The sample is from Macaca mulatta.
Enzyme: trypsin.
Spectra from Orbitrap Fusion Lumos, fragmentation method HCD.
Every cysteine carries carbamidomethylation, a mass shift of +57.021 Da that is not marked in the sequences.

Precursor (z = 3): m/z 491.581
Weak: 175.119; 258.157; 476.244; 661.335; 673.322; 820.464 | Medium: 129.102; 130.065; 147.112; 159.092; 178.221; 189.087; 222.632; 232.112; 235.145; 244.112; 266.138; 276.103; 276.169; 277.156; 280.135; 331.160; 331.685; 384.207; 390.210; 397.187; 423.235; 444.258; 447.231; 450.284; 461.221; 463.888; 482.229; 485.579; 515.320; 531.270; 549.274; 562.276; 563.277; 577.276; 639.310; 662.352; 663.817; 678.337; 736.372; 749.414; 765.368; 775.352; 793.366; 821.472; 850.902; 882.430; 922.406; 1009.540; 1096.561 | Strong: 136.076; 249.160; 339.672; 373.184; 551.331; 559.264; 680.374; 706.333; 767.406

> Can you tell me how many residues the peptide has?
It has 11 residues.

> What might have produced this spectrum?
1. TRDWFSETFRK (very strong, 99%)

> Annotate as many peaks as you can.
m/z 147.11: y1
m/z 450.28: y3
m/z 551.33: y4
m/z 276.17: y4++
m/z 680.37: y5
m/z 767.41: y6
m/z 384.21: y6++
m/z 258.16: b2
m/z 373.18: b3
m/z 559.26: b4
m/z 280.14: b4++
m/z 706.33: b5
m/z 793.37: b6
m/z 397.19: b6++
m/z 922.41: b7
m/z 663.82: b10++
m/z 129.10: y1-H2O
m/z 331.69: y5-H2O++
m/z 775.35: b6-H2O
m/z 531.27: a4
m/z 678.34: a5
m/z 765.37: a6
m/z 485.58: precursor-H2O+++
m/z 159.09: Imm-W

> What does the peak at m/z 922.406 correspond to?
That's b7 at m/z 922.406, in other words the first 7 residues (TRDWFSE), charge 1+.

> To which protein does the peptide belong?
Apolipoprotein C-I, acidic form (APOC1A, G8F204), residues 62 to 72 (shared; other genes: 1).

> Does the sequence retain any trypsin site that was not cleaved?
The enzyme failed to cut after R2 and R10, giving a count of 2.